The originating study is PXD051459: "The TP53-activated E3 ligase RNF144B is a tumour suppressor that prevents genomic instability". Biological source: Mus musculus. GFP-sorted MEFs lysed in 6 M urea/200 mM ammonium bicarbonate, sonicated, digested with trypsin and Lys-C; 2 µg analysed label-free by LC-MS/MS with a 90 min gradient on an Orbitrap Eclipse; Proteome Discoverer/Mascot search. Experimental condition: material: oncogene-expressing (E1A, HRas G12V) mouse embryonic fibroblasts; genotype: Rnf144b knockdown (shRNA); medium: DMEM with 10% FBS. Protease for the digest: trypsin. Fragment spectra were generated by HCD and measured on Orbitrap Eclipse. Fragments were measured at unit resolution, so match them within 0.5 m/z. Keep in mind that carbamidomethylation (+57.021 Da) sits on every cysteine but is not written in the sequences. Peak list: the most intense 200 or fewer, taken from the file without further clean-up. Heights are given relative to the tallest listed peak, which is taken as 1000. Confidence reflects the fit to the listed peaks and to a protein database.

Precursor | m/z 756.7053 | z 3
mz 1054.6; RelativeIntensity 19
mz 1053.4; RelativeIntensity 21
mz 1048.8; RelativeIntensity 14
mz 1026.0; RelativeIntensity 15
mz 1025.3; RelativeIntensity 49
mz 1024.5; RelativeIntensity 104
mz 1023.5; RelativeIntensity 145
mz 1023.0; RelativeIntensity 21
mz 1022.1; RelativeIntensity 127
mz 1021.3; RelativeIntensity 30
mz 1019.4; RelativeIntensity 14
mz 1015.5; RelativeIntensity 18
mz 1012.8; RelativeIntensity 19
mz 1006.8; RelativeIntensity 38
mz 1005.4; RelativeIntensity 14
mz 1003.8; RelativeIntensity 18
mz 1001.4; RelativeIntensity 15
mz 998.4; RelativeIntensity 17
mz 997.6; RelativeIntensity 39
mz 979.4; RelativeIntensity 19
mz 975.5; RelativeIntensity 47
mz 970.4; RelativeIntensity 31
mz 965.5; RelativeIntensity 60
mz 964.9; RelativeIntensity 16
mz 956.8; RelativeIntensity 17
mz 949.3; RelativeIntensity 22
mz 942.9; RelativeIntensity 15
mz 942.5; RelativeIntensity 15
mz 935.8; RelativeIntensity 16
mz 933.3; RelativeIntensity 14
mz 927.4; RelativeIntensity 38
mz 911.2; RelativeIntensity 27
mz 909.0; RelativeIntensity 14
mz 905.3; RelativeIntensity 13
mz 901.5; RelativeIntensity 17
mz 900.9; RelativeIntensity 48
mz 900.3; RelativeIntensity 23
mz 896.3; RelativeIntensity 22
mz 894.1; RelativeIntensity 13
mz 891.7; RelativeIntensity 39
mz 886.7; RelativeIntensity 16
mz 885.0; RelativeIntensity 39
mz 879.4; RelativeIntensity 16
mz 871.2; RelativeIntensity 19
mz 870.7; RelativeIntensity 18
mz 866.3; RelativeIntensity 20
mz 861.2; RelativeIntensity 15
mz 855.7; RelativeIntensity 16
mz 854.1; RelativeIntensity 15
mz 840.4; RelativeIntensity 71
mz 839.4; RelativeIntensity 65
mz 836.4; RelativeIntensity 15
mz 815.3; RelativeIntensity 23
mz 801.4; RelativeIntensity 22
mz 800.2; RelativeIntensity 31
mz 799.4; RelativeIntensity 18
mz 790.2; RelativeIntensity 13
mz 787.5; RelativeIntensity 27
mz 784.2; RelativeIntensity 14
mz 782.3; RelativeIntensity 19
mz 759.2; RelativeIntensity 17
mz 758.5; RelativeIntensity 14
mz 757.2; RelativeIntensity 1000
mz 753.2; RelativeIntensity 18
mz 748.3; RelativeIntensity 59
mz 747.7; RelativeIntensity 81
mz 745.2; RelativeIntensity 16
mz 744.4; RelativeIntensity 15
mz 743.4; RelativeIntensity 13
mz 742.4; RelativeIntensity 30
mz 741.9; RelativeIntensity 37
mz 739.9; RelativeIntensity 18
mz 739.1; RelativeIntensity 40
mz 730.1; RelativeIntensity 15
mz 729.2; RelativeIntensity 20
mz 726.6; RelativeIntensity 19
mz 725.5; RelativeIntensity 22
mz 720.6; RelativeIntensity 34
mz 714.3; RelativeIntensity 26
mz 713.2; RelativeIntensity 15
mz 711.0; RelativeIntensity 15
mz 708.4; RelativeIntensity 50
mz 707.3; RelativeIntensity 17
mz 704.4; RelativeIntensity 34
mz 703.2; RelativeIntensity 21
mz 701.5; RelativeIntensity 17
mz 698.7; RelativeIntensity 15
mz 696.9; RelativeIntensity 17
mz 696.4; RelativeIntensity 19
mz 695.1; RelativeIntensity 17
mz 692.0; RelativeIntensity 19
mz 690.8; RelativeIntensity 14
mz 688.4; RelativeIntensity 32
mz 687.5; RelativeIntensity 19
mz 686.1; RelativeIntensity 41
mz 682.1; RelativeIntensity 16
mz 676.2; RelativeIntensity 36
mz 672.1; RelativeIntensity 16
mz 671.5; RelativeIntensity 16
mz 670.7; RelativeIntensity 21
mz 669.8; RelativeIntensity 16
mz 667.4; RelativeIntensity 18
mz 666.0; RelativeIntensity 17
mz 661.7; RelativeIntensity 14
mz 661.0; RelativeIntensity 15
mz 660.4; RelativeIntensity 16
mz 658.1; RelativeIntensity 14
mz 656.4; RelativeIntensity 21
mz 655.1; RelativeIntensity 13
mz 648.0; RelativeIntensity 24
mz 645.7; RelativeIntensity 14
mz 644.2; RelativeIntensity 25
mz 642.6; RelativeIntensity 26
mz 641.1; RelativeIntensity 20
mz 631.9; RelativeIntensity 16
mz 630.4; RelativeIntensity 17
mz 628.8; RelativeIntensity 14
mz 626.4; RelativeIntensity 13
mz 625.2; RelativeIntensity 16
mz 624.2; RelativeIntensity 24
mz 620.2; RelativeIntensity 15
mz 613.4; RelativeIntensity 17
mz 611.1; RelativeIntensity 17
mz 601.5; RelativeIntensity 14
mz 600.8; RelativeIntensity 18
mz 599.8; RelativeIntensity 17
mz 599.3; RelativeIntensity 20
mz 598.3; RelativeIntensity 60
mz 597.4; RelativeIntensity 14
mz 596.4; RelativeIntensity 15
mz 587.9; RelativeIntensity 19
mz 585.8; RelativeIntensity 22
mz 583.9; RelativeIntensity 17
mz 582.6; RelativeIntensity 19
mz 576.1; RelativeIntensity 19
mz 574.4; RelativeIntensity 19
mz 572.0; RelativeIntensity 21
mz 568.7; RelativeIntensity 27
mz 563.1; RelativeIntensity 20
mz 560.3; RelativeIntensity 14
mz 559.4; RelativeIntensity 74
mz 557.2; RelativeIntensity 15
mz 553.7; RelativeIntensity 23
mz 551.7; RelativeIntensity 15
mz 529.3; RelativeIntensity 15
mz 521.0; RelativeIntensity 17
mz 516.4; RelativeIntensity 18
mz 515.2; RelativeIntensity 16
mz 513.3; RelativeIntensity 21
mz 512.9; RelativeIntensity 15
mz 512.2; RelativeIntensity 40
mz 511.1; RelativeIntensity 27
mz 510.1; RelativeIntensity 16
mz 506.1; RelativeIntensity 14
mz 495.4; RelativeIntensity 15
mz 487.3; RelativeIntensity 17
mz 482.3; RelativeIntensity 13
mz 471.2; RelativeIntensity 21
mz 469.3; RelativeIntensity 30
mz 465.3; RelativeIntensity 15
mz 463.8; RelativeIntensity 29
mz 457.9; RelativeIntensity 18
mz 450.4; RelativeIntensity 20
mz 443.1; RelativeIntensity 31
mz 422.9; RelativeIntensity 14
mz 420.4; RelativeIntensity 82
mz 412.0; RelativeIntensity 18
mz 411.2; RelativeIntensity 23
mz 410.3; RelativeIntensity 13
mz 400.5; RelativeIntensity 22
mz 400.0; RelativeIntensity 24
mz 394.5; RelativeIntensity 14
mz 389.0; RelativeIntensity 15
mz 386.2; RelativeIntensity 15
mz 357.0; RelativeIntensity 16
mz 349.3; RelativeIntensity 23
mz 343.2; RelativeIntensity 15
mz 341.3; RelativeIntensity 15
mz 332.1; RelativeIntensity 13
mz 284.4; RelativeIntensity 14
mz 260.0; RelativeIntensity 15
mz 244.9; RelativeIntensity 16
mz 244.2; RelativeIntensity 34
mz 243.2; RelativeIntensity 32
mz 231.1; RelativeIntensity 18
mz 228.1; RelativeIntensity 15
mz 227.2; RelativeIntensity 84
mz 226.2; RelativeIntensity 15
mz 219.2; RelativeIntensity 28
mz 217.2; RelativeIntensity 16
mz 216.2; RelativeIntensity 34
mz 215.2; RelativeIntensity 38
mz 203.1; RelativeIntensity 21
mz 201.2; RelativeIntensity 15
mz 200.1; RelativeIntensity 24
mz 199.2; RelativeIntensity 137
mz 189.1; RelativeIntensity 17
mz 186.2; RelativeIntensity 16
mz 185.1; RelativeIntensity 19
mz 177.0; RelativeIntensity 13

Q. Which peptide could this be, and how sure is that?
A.
* LLLEEDSQSTEPSPGLNSSHK (0.99)

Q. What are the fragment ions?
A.
  199.2 a(2)
  227.2 b(2)
  420.4 y(8)^2
  469.3 b(4)
  598.3 b(5)
  599.3 b(5) M+1
  742.4 y(7)
  743.4 y(7) M+1
  839.4 y(8)
  900.9 y(17)^2
  1015.5 b(9)
  1023.5 y(10)
  1024.5 y(10) M+1

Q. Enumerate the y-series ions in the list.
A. y7, y8, y10 and y17.